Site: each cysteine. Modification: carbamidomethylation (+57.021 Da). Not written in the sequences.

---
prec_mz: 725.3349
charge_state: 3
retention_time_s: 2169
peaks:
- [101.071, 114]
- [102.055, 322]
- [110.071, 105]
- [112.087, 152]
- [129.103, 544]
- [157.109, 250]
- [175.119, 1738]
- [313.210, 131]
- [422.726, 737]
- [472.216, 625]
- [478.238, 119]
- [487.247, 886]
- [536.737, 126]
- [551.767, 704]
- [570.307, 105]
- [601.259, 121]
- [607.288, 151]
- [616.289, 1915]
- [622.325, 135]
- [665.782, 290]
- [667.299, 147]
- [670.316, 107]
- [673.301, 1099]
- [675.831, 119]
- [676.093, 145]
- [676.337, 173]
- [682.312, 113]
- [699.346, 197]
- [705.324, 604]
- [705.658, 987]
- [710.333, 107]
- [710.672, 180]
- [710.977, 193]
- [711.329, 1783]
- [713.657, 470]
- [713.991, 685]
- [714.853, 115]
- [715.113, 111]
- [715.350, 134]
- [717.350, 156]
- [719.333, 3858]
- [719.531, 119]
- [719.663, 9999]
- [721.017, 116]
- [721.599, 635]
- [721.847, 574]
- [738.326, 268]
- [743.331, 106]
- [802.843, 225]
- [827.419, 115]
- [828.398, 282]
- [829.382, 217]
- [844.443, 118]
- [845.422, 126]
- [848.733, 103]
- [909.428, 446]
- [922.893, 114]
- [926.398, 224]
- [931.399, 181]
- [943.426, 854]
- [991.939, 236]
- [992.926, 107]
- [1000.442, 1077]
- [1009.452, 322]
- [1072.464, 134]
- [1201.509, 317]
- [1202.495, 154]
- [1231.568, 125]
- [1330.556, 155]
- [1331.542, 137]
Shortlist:
- RRQEEEDEEEPTRWER (prob. 99%)
Formula: C88H136N30O35
Precursor mass error: +2.0 ppm
Intensity explained: 74%
Cleavages seen: 10 of 15
Observed mass: 2172.983 Da
Residues the ladder does not order: Q3-E4, P11-E15
Peak assignments: 101.07 [immonium Q]; 102.06 [immonium E]; 112.09 [immonium R-NH3]; 157.11 [b2 2+]; 175.12 [y1]; 313.21 [b2]; 422.73 [y6 2+]; 472.22 [b7 2+]; 478.24 [y7-H2O 2+]; 487.25 [y7 2+]; 536.74 [b8 2+]; 551.77 [y8 2+]; 570.31 [b4]; 601.26 [b9 2+]; 607.29 [y9-H2O 2+]; 616.29 [y9 2+]; 665.78 [b10 2+]; 673.30 [y15 3+]; 699.35 [b5]; 719.33 [p-H2O 3+]; 719.66 [p-NH3 3+]; 738.33 [y11 2+]; 802.84 [y12 2+]; 827.42 [y6-NH3]; 828.40 [b6]; 844.44 [y6]; 922.89 [y14-NH3 2+]; 926.40 [b7-NH3]; 931.40 [y14 2+]; 943.43 [b7]; 991.94 [b15-NH3 2+]; 1000.44 [b15 2+]; 1009.45 [y15 2+]; 1072.46 [b8]; 1201.51 [b9]; 1231.57 [y9]; 1330.56 [b10]

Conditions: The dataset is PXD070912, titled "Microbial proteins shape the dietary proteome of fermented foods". The sample: material: tempeh; extract: SDS lysate, S-Trap tryptic peptides. Protease used: trypsin. The fragmentation method was HCD, and the measurements were made on Orbitrap Exploris 480.